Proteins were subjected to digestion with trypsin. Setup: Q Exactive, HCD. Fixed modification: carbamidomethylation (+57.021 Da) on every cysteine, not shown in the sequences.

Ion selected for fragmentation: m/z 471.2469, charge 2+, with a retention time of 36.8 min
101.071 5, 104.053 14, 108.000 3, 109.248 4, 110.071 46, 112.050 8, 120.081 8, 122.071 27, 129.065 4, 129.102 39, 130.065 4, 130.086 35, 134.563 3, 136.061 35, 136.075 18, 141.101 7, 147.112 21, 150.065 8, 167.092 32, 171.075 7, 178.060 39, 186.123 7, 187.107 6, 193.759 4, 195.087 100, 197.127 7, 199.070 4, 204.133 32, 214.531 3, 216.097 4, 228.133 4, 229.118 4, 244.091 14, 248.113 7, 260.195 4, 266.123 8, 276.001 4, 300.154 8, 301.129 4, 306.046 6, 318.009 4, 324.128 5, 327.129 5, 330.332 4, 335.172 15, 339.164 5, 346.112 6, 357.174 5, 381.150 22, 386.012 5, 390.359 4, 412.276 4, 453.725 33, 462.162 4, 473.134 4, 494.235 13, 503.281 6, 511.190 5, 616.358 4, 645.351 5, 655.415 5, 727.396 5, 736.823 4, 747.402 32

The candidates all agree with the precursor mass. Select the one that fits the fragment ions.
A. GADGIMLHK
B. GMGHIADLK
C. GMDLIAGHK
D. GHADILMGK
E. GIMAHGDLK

The peptide is GHADILMGK (D). Matched fragment ions of the b and y series: 3 for A, 2 for B, 1 for C, 8 for D and 2 for E.

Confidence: 0.99
Matched peaks: 195.087 [b(2)], 110.071 [immonium H], 129.102 [y(1)-H2O], 130.086 [y(1)-NH3], 167.092 [a(2)], 204.133 [y(2)], 747.402 [y(7)], 381.150 [b(4)], 147.112 [y(1)], 335.172 [y(3)], 104.053 [immonium M], 494.235 [b(5)], 266.123 [b(3)], 300.154 [internal ADI], 186.123 [y(2)-H2O], 248.113 [b(3)-H2O], 187.107 [y(2)-NH3], 324.128 [internal HAD], 229.118 [internal DI]